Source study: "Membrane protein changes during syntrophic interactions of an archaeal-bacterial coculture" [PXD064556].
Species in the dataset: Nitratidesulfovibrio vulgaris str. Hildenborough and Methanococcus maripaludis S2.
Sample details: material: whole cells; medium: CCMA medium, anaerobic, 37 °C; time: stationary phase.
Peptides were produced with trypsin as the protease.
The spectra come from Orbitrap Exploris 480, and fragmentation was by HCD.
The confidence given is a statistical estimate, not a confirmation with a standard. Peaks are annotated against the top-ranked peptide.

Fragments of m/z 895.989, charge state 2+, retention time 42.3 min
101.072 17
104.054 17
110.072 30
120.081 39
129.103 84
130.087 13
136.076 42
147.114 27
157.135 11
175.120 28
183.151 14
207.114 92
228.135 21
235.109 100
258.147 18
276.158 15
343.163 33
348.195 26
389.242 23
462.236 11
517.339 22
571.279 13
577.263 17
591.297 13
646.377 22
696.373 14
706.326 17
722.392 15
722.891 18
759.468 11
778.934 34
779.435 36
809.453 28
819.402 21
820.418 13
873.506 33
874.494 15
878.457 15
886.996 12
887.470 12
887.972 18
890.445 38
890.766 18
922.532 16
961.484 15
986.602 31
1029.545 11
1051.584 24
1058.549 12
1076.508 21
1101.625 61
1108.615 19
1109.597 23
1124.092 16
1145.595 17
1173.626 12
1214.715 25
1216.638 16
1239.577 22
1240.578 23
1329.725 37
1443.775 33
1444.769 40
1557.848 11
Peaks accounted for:
147.114,y1 +K
276.158,y2 +E
389.242,y3 +L
517.339,y4 +K
646.377,y5 +E
759.468,y6 +I
873.506,y7 +N
986.602,y8 +L
1101.625,y9 +D
1214.715,y10 +L
1329.725,y11 +D
1443.775,y12 +N
722.392,y12^2
778.934,y13^2 +L
235.109,b2 +SF
348.195,b3 +L
462.236,b4 +N
577.263,b5 +D
1145.595,b10
129.103,y1-H2O
130.087,y1-NH3
258.147,y2-H2O
207.114,a2
886.996,precursor-H2O^2
887.470,precursor-NH3^2
228.135,LN internal
343.163,LND internal
120.081,Imm-F
722.891,y12^2+i
779.435,y13^2+i
887.972,precursor-NH3^2+i
1444.769,y12+i
Best candidate: SFLNDLDLNIEKLEK
Confidence in the match: secure
Alternative assignments: none
Formula: C80H131N19O27; Theoretical neutral mass: 1789.9462 Da; Intensity explained: 62%; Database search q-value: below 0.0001; Source protein: Modulator of DNA gyrase (MMP1488, Q6LX64); Position in protein: 2-16
Probable co-eluting peptide: ERAPELLLEGPLQYDAAIDMDVAR (3+, m/z 895.80): y1 175.120, y5 591.297, b6 696.373, y6 706.326, b7 809.453, y7 819.402, y8 890.445, y9 961.484, b9 1051.584, y10 1076.508, y11 1239.577